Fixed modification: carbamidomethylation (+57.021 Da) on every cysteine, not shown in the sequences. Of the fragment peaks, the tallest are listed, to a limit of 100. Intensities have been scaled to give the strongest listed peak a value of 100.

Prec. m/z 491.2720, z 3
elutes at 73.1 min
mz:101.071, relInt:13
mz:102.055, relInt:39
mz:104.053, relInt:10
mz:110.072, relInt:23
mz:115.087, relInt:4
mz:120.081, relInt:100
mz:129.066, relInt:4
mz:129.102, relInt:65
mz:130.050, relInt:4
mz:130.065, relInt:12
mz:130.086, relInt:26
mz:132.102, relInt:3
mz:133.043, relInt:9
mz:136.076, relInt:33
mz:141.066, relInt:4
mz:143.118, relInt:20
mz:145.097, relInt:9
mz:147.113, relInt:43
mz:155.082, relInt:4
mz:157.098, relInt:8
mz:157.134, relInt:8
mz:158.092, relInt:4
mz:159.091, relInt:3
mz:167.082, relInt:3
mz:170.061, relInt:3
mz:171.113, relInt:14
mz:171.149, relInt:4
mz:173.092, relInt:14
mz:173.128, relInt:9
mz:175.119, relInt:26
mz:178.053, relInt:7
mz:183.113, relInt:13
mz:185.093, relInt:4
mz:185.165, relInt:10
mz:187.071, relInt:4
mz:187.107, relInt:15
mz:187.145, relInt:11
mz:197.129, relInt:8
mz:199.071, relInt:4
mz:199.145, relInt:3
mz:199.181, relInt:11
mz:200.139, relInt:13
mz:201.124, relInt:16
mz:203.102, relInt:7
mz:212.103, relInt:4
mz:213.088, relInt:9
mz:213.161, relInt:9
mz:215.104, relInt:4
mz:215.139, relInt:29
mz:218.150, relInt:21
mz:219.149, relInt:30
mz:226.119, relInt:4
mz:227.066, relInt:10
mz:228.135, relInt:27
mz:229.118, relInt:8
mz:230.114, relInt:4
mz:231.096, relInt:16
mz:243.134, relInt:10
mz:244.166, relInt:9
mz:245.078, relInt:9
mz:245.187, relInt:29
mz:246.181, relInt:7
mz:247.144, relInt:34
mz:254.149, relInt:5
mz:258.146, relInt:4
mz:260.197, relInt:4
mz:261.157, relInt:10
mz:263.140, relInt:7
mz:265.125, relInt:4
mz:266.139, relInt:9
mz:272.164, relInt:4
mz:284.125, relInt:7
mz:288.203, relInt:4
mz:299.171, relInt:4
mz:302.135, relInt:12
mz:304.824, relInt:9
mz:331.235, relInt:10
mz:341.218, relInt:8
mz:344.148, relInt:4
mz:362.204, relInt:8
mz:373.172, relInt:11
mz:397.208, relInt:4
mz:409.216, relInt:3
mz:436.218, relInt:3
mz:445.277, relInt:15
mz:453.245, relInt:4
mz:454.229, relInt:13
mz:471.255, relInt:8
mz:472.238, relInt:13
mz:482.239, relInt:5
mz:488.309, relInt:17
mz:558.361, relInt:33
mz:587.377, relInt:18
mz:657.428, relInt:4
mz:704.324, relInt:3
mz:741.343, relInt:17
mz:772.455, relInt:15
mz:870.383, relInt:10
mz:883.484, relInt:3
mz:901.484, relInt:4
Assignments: 102.055 = imm(E) | 129.102 = y1-18 | 130.086 = y1-17 | 143.118 = a2 | 147.113 = y1 | 171.113 = b2 | 200.139 = y2-18 | 201.124 = y2-17 | 218.150 = y2 | 244.166 = a3 | 254.149 = b3-18 | 284.125 = int. ATQ(deam)-18 | 299.171 = int. NIA | 302.135 = int. ATQ(deam) | 331.235 = y3 | 341.218 = int. LNI | 344.148 = int. VED | 373.172 = int. ATQ(deam)A | 445.277 = y4 | 454.229 = b5-18 | 472.238 = b5 | 558.361 = y5 | 657.428 = y6 | 772.455 = y7 | 883.484 = y8-18
Proposed peptide: VATQ(deam)AVEDVLNIAK, 90%; or VATQAVEDVLNIAK picked at isotope +1, 5%
Modifications: deamidation on Q4; Theoretical neutral mass: 1470.7930 Da; Precursor error: +0.8 ppm; Bond coverage: 9 of 13; Source protein: NAD kinase 2, mitochondrial (NADK2, Q4G0N4); Location: 326-339; Measured neutral mass: 1470.794 Da

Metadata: Source organism: Homo sapiens. Conditions of this sample: material: liver tissue; method: LC-MS/MS, Q Exactive HF. Protein cleavage by trypsin. The technique used to fragment the peptides was HCD.